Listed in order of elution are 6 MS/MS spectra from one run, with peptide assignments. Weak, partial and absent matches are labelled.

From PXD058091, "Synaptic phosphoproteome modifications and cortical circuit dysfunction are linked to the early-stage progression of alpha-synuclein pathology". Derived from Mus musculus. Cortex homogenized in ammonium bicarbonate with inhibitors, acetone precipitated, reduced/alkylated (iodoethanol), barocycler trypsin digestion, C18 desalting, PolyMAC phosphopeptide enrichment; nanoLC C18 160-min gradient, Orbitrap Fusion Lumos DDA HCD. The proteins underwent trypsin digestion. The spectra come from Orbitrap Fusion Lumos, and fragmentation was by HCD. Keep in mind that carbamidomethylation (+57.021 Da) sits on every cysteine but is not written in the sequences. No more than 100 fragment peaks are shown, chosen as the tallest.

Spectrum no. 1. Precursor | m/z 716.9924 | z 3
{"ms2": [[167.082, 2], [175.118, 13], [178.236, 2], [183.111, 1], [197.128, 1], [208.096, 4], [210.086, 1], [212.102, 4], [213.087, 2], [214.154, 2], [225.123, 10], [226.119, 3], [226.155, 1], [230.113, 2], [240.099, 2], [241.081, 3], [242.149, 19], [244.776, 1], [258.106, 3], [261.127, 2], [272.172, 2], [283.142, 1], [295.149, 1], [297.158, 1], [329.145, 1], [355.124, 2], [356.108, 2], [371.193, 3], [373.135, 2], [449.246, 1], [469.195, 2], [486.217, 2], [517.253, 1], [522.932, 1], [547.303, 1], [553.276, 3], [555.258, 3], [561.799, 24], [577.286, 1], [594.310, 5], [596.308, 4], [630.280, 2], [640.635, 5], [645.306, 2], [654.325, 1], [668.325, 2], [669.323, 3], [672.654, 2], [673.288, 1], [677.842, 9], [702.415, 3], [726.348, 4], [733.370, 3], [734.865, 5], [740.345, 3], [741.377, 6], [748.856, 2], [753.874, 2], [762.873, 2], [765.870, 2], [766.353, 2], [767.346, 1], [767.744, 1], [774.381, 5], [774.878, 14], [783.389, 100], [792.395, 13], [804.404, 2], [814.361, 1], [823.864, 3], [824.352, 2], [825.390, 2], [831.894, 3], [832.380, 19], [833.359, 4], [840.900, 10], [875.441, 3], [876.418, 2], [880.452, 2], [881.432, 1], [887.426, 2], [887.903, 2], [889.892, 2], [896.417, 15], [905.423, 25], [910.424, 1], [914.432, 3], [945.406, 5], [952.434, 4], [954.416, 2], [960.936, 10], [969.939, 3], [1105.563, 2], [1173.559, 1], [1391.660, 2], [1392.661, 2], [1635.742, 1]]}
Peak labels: {"175.118": "y1 +R", "594.310": "y5", "741.377": "y6 +F", "449.246": "y7 2+ +R", "561.799": "y9 2+ +PQ", "645.306": "y10 2+ +S[Phospho]", "832.380": "y13 2+ +PNY", "889.892": "y14 2+ +D", "954.416": "y15 2+ +E", "242.149": "b2 +LQ", "371.193": "b3 +E", "486.217": "b4 +D", "295.149": "y2-NH3", "577.286": "y5-NH3", "880.452": "y7-NH3", "1105.563": "y9-NH3", "553.276": "y9-NH3 2+", "596.308": "y10-H3PO4 2+", "677.842": "y11-H3PO4 2+", "734.865": "y12-H3PO4 2+", "783.389": "y13-H3PO4 2+", "823.864": "y13-NH3 2+", "840.900": "y14-H3PO4 2+", "905.423": "y15-H3PO4 2+", "945.406": "y15-H2O 2+", "225.123": "b2-NH3", "469.195": "b4-NH3", "214.154": "a2", "212.102": "internal PN", "213.087": "internal DP", "226.119": "internal PQ", "230.113": "internal QE-CO", "240.099": "internal QE-H2O", "258.106": "internal QE", "283.142": "internal PNA", "355.124": "internal QED-H2O", "373.135": "internal QED"}
Candidates, best first:
  LQEDPNYS[Phospho]PQRFPNAHR: 99%
Elemental formula: C90H134N29O31P | Monoisotopic mass: 2147.9538 Da | Neutral mass: 2147.955 Da

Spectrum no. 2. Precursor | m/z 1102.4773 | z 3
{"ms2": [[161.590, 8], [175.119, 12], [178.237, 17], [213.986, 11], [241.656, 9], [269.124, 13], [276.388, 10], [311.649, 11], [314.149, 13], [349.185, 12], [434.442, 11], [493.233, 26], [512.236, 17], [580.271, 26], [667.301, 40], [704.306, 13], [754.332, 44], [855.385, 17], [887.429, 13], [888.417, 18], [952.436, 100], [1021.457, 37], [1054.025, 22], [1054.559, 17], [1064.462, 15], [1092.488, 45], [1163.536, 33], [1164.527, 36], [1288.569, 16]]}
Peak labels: {"175.119": "y1 +R", "349.185": "y3 +SS", "493.233": "y5 +GS", "580.271": "y6 +S", "667.301": "y7 +S", "754.332": "y8 +S", "855.385": "y9 +T", "952.436": "y10 +P", "887.429": "b10", "1021.457": "y11-H3PO4", "1092.488": "y12-H3PO4", "1163.536": "y13-H3PO4"}
Candidates, best first:
  YGVGEAGPGVETGEAGLGGGSGGGAAAS[Phospho]PTSSSGSSSR: 90%
Elemental formula: C129H206N41O59P | Monoisotopic mass: 3304.4117 Da | Neutral mass: 3304.410 Da

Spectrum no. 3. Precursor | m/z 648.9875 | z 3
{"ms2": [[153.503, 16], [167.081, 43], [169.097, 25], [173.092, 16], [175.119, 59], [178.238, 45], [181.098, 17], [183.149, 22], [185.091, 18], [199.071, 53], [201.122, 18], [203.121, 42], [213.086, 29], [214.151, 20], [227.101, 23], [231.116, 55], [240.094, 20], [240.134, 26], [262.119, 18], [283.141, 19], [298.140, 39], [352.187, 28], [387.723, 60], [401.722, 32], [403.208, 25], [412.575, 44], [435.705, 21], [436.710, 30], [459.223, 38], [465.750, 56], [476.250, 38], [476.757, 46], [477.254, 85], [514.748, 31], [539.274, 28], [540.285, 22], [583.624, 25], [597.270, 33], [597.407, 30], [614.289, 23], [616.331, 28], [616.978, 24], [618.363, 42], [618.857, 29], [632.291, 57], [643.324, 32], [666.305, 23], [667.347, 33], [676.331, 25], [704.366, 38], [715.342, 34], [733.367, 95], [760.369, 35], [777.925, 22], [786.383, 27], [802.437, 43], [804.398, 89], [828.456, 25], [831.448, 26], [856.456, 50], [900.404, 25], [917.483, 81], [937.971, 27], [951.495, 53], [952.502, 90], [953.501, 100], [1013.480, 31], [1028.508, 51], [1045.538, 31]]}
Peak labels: {"539.274": "y5", "676.331": "y6 +H", "733.367": "y7 +G", "804.398": "y8 +A", "917.483": "y9 +L", "1045.538": "y10 +Q", "900.404": "b6", "514.748": "b7 2+ +Q", "715.342": "y7-H2O", "786.383": "y8-H2O", "1028.508": "y10-NH3", "352.187": "b5-H3PO4 2+", "802.437": "b6-H3PO4", "401.722": "b6-H3PO4 2+", "465.750": "b7-H3PO4 2+", "616.331": "prec-H3PO4 3+", "643.324": "prec-NH3 3+"}
Candidates, best first:
  KRYS[Phospho]WVQLAGHTGSFK: 90%
Elemental formula: C86H130N25O25P | Monoisotopic mass: 1943.9407 Da | Neutral mass: 1943.941 Da

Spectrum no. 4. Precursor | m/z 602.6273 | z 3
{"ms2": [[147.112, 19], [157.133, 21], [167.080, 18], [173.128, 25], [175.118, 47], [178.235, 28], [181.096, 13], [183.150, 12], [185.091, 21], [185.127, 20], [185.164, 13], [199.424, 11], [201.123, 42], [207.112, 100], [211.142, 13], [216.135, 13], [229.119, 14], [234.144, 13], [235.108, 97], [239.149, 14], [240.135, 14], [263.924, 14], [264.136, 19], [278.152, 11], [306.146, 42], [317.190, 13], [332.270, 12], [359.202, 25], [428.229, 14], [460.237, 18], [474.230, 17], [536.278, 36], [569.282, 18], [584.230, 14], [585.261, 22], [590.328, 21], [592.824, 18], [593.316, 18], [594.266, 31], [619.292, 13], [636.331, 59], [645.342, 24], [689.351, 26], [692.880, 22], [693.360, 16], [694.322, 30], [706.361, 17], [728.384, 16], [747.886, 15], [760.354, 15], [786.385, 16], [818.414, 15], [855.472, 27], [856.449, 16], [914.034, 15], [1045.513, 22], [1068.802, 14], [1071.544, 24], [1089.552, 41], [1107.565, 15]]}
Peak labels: {"175.118": "y1 +R", "590.328": "y5", "594.266": "y10 2+", "694.322": "y12 2+ +SL", "786.385": "y14 2+ +AL", "235.108": "b2 +YA", "306.146": "b3 +A", "1089.552": "y10-H3PO4", "585.261": "y10-H2O 2+", "645.342": "y12-H3PO4 2+", "207.112": "a2", "278.152": "a3"}
Candidates, best first:
  YAALSLSETS[Phospho]LTEKGR: 40%
  YAALSLSET[Phospho]SLTEKGR: 35%
  YAALSLS[Phospho]ETSLTEKGR: 10%
Localization is not certain.
Neutral mass: 1804.860 Da

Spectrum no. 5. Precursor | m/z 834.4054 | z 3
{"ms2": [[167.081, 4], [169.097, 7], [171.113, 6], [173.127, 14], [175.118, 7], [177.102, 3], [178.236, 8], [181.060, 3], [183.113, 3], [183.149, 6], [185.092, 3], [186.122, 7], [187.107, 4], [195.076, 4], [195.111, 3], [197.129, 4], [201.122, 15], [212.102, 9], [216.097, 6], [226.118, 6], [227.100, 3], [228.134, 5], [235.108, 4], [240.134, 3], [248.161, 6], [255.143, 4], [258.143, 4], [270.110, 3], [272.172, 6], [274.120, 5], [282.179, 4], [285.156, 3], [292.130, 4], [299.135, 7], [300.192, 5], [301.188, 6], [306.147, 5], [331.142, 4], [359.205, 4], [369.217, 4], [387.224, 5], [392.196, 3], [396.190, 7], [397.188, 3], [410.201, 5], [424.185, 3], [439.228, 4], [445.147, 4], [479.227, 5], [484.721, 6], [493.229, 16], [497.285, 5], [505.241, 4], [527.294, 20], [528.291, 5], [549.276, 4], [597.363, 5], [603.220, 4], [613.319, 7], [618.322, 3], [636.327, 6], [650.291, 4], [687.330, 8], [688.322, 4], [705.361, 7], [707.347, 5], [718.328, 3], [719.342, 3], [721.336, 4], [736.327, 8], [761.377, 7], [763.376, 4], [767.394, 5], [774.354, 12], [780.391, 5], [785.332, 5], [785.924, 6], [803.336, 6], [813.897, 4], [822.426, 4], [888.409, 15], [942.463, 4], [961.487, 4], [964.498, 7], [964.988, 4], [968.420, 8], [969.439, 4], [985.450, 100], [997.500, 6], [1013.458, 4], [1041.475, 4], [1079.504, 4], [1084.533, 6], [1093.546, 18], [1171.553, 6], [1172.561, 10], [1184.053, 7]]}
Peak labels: {"175.118": "y1 +R", "272.172": "y2 +P", "359.205": "y3 +S", "527.294": "y5 +PA", "687.330": "y6 +C", "774.354": "y7 +S", "888.409": "y8 +N", "985.450": "y9 +P", "493.229": "y9 2+", "1084.533": "y10 +V", "1171.553": "y11 +S", "201.122": "b2 +SL", "300.192": "b3 +V", "387.224": "b4 +S", "597.363": "b6 +PI", "255.143": "y2-NH3", "968.420": "y9-NH3", "484.721": "y9-NH3 2+", "763.376": "y15-H2O 2+", "183.113": "b2-H2O", "282.179": "b3-H2O", "369.217": "b4-H2O", "173.127": "a2", "167.081": "internal SP-H2O", "169.097": "internal PA", "185.092": "internal SP", "187.107": "internal VS", "197.129": "internal VP", "212.102": "internal PN", "299.135": "internal PNS"}
Candidates, best first:
  SLVSPIPS[Phospho]PTGTISVPNSCPASPR: 40%
  SLVSPIPSPTGT[Phospho]ISVPNSCPASPR: 35%
  SLVSPIPSPT[Phospho]GTISVPNSCPASPR: 20%
Localization is not certain.
Neutral mass: 2500.194 Da

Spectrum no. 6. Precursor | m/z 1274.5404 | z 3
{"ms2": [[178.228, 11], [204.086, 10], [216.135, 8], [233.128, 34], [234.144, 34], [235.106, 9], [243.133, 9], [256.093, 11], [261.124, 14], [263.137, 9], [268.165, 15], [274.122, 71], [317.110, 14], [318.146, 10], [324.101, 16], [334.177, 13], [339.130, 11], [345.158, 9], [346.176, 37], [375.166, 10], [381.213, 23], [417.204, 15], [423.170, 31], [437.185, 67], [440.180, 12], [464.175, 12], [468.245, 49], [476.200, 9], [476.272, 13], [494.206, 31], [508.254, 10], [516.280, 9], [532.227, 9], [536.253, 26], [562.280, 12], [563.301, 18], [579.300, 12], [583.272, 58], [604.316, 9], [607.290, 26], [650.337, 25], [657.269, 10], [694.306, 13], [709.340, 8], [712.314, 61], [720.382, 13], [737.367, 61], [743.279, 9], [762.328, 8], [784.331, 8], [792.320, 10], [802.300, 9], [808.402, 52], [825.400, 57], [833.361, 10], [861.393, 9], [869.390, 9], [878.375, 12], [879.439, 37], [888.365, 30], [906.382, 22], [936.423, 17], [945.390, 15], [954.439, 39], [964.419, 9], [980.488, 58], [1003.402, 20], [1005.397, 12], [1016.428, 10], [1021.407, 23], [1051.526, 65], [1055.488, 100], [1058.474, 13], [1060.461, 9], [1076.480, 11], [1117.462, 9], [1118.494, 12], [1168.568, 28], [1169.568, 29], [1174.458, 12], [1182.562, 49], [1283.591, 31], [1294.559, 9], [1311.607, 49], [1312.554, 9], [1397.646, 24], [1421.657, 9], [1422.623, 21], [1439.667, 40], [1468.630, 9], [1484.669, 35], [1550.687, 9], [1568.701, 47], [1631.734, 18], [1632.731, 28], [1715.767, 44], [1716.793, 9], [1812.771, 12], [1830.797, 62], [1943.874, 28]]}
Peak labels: {"234.144": "y2 +SK", "381.213": "y3 +F", "468.245": "y4 +S", "583.272": "y5 +D", "712.314": "y6 +E", "825.400": "y7 +L", "954.439": "y8 +E", "1055.488": "y9 +T", "1168.568": "y10 +I", "1283.591": "y11 +D", "1397.646": "y12 +N", "1484.669": "y13 +S", "1631.734": "y14 +F", "268.165": "b3 +GLP", "906.382": "b10", "1076.480": "b12 +GI", "216.135": "y2-H2O", "694.306": "y6-H2O", "936.423": "y8-H2O", "888.365": "b10-H2O", "945.390": "b11-H2O", "1058.474": "b12-H2O", "878.375": "a10", "317.110": "internal SND", "318.146": "internal PYG", "375.166": "internal PYGG", "464.175": "internal FSND", "1169.568": "y10 isotope", "1632.731": "y14 isotope"}
Candidates, best first:
  GLPYGGSCGGGIDGGGSSVTTS[Phospho]GEFSNDITELEDSFSK: 25%
  GLPYGGSCGGGIDGGGSS[Phospho]VTTSGEFSNDITELEDSFSK: 15%
  GLPYGGSCGGGIDGGGSSVTT[Phospho]SGEFSNDITELEDSFSK: 15%
  GLPYGGSCGGGIDGGGS[Phospho]SVTTSGEFSNDITELEDSFSK: 15%
Localization is not certain.
Neutral mass: 3820.599 Da